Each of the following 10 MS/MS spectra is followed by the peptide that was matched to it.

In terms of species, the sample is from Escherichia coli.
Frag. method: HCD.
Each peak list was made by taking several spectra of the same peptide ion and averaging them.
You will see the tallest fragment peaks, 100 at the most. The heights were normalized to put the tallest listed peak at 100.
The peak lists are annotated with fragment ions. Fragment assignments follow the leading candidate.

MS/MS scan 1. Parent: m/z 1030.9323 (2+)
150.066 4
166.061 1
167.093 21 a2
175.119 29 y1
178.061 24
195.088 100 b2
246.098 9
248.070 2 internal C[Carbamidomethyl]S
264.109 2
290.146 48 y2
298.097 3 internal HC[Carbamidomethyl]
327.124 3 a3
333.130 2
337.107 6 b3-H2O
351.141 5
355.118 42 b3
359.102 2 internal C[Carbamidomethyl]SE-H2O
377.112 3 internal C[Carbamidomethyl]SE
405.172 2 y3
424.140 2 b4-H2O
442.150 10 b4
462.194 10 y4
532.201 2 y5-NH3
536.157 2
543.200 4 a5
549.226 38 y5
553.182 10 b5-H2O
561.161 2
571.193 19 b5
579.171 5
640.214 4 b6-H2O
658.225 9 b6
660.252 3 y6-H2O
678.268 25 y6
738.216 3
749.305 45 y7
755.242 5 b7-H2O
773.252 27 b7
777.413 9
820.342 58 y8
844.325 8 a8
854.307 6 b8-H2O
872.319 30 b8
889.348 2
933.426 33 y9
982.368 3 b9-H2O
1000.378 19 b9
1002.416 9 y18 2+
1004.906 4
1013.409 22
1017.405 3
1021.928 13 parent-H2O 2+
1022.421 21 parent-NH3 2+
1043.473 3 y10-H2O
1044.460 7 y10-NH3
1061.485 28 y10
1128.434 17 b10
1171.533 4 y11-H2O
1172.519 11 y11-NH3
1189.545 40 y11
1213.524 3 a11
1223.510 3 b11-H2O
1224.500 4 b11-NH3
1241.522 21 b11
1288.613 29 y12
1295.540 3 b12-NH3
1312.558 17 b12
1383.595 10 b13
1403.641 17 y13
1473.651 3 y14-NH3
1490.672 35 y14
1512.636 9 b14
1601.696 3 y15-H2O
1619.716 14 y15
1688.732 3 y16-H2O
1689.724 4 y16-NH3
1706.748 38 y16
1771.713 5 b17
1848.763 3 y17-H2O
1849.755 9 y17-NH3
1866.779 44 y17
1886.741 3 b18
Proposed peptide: GHC[Carbamidomethyl]SESDVQQLAAESGDDR, confident, 99%
Monoisotopic mass: 2059.8501 Da
Cleavages seen: 18 of 18

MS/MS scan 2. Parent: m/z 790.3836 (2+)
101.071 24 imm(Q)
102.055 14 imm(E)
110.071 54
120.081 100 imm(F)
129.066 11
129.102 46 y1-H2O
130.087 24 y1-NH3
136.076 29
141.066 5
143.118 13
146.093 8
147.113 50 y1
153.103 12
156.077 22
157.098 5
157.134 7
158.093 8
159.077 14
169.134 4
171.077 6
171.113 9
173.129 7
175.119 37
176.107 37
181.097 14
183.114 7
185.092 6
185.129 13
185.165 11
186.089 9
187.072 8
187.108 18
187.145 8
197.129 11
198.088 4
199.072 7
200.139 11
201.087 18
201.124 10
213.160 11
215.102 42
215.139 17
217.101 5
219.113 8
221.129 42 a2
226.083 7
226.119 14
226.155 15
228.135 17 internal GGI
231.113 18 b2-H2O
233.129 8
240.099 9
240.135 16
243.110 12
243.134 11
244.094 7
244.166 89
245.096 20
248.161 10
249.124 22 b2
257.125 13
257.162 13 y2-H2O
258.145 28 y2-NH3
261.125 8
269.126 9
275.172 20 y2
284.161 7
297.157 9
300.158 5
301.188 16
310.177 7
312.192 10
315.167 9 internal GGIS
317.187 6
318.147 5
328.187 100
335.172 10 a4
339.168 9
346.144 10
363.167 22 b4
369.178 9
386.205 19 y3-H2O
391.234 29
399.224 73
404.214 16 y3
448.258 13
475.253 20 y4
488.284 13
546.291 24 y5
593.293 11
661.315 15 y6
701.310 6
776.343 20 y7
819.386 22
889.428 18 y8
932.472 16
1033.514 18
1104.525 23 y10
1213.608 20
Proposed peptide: FTGGISQLDDAAEQK, confident, 99%
Monoisotopic mass: 1578.7526 Da
Cleavages seen: 11 of 14

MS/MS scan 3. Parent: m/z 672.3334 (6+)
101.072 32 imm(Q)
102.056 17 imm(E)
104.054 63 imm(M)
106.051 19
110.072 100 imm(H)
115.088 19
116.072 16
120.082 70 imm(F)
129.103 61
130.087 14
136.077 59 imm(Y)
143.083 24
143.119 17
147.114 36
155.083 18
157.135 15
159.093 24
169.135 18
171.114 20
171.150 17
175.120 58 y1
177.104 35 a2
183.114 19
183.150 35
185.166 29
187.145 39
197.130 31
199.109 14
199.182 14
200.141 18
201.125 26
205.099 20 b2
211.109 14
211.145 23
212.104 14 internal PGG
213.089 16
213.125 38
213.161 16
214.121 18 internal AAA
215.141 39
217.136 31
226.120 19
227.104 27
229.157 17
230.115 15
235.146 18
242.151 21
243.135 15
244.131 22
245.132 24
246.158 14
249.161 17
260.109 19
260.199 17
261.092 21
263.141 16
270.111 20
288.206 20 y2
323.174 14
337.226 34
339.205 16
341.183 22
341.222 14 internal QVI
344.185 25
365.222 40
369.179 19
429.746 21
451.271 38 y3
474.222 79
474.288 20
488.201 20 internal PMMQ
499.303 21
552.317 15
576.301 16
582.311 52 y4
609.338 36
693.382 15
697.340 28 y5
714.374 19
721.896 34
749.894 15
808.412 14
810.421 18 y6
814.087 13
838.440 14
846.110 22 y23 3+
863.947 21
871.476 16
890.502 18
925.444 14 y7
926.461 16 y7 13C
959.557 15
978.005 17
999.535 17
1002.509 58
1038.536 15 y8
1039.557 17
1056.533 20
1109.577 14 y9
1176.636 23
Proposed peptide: GFMEVETPMMQVIPGGAAARPFITHHNALDLDMYLR, fairly confident, 90%
Monoisotopic mass: 4027.9569 Da
Cleavages seen: 11 of 35

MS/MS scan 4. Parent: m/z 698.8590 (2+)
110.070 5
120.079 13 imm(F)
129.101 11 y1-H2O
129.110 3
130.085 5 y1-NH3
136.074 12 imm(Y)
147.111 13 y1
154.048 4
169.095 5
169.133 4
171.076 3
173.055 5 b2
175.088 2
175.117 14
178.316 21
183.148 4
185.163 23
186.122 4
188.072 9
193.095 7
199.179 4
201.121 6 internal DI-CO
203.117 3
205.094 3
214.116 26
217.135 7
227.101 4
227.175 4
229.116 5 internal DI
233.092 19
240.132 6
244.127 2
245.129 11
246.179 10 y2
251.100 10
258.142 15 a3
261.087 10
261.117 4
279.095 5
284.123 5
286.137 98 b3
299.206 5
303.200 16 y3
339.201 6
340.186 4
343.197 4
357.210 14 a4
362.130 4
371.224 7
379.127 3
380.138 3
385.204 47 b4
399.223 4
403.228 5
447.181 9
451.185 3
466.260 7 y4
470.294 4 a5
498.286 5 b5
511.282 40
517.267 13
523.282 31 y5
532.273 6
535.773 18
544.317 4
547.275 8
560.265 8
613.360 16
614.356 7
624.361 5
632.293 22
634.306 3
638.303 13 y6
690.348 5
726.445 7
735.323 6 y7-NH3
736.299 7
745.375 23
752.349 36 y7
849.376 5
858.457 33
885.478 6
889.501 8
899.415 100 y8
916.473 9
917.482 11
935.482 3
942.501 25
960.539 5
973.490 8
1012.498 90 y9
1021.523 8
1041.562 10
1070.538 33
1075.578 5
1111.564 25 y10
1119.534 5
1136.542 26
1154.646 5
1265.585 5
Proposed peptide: GDIVIFNDGYGVK, confident, 99%
Monoisotopic mass: 1395.7034 Da
Cleavages seen: 11 of 12

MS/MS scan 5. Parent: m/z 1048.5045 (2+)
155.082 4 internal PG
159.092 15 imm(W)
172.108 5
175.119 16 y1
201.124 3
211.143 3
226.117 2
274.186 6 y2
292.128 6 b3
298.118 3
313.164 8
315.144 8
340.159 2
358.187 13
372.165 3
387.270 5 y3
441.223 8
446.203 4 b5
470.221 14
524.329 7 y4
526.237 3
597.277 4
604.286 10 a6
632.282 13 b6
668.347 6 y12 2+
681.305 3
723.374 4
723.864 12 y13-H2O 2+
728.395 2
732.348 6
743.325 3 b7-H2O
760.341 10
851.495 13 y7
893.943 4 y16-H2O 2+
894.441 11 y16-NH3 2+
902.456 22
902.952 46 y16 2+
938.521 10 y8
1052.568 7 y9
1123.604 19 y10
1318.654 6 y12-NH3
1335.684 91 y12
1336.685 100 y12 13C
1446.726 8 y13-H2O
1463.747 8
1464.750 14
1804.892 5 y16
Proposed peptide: GAYPGWQ[Deamidated]PDANSPVMHLVR, fairly confident, 95%
Monoisotopic mass: 2094.9945 Da
Cleavages seen: 12 of 18

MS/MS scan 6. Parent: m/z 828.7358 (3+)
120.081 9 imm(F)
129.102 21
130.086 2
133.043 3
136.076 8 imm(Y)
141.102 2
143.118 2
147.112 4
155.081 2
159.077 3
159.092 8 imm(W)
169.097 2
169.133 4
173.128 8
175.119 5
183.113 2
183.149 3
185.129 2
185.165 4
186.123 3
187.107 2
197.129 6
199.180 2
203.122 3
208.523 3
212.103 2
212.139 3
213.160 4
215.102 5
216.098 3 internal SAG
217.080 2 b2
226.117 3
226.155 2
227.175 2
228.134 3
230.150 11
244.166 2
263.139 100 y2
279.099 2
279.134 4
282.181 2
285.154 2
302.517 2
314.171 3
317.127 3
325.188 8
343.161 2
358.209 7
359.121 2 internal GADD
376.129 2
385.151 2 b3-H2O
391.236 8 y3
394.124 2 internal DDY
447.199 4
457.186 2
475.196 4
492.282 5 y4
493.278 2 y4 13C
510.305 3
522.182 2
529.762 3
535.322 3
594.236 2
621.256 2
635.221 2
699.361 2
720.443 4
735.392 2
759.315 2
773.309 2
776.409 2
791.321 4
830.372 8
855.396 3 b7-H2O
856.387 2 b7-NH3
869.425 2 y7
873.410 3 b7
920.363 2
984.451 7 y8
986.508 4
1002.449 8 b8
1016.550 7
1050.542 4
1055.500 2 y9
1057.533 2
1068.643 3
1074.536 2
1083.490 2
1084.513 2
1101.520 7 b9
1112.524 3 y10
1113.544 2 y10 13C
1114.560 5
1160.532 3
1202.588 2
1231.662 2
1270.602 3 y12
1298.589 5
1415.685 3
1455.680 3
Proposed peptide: ESWQDKVEVLSAGADDYVTKPF, confident, 99%
Monoisotopic mass: 2483.1856 Da
Cleavages seen: 12 of 21

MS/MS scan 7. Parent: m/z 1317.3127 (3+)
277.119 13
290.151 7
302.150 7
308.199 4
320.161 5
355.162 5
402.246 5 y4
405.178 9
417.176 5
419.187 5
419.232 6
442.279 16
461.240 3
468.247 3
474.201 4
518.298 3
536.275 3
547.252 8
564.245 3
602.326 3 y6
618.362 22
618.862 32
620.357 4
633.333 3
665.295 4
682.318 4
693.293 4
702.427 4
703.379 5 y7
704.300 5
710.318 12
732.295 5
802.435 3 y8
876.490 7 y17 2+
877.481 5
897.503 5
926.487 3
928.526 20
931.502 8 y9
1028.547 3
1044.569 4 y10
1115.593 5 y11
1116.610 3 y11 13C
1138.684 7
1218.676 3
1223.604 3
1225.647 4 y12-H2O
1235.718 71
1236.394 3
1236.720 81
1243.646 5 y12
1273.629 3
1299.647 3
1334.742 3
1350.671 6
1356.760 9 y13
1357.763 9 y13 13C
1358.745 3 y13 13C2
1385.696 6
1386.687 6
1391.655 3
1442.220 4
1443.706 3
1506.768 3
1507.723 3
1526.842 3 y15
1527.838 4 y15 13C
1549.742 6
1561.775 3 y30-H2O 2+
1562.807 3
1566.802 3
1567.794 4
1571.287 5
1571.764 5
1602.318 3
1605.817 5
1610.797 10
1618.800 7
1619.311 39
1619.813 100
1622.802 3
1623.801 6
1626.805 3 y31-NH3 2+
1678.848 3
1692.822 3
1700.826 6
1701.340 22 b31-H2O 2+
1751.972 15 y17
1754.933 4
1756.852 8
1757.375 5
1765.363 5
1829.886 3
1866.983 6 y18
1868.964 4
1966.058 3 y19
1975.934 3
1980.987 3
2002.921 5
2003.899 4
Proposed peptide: FDN[Deamidated]M[Oxidation]REDEGLADRATFVVDPQGIIQAIEVTAEGIGR, fairly confident, 90%
Monoisotopic mass: 3948.9164 Da
Cleavages seen: 13 of 35

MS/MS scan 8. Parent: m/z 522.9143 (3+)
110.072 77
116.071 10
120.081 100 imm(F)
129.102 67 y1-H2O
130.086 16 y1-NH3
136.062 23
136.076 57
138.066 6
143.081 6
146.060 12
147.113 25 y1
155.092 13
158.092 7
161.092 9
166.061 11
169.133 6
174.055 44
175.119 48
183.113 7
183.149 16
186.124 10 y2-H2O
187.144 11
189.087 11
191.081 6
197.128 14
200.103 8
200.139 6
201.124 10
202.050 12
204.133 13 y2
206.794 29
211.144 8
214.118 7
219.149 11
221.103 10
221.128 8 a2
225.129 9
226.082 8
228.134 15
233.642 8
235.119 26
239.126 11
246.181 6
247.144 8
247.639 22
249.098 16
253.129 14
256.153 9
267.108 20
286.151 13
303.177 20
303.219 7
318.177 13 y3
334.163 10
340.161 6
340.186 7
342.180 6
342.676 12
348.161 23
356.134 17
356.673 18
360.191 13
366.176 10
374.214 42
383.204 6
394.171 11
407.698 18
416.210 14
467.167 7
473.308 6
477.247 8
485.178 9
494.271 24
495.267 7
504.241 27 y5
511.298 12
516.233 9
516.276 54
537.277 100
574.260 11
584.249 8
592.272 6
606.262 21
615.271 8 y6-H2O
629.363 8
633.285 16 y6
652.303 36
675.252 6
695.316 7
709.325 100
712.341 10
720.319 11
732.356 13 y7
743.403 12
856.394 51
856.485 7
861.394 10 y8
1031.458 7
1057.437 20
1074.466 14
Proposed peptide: FTGAN[Deamidated]TLEVEGENGK, fairly confident, 90%
Monoisotopic mass: 1565.7209 Da
Cleavages seen: 7 of 14

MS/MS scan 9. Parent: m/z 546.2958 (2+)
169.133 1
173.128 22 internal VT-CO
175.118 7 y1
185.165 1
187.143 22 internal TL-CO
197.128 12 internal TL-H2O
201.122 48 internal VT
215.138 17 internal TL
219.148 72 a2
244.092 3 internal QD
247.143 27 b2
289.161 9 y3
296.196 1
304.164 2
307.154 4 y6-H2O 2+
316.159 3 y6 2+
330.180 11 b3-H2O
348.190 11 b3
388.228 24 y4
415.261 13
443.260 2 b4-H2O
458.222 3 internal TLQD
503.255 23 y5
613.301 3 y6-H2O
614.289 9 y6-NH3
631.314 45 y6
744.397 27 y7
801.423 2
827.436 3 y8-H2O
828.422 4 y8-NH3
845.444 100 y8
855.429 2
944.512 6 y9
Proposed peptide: FVTLQDVGGR, confident, 99%
Monoisotopic mass: 1090.5771 Da
Cleavages seen: 8 of 9

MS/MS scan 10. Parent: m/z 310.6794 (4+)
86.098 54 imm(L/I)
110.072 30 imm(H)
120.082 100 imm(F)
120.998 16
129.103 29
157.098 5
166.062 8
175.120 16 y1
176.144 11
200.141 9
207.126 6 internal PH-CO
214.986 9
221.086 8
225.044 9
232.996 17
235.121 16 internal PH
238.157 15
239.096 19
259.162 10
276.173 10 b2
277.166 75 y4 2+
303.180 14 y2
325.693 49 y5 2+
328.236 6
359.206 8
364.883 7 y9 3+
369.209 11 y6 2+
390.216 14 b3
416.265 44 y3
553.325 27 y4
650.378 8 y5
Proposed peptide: FKNISPHLQR, confident, 99%
Monoisotopic mass: 1238.6884 Da
Cleavages seen: 9 of 9